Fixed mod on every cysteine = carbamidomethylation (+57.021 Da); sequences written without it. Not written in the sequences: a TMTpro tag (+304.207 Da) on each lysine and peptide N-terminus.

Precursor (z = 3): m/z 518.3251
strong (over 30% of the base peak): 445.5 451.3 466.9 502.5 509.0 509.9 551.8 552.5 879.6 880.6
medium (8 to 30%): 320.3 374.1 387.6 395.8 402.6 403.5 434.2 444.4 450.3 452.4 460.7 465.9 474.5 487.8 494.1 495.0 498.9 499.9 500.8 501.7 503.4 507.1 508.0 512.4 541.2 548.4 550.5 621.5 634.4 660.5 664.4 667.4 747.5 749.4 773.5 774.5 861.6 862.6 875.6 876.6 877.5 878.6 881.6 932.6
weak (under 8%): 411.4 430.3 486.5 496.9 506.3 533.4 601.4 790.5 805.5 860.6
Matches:
  EVTLGQVAK - 98%
Modifications: only the fixed ones | Intensity explained: 29% | Bonds covered: 7 of 8 | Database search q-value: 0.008 | Protein: Epiplakin (EPPK1, P58107) | Residues: 858-866 | Taxon: Homo sapiens | Neutral mass: 1551.953 Da
Marked peaks: b5^2 at 402.6, b1 at 434.2, y1 at 451.3, y1 M+1 at 452.4, b6^2 at 466.9, b2 at 533.4, b8^2 at 551.8, y3 at 621.5, b3 at 634.4, b4 at 747.5, y4 at 749.4, b6 at 932.6

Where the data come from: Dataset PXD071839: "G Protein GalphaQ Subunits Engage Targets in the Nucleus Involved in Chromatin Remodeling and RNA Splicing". The sample under study is from Homo sapiens. The sample: strain: HEK293A; material: cells; extract: streptavidin pulldown of biotinylated proteins; multiplexed conditions: Galphaq(Q209L)-TurboID, Galphaq(wild type)-TurboID, TurboID-CaaX control. Proteins were subjected to digestion with trypsin. MS instrument: Orbitrap Fusion | fragmentation: CID. Expect fragment mass errors of up to 0.5 m/z.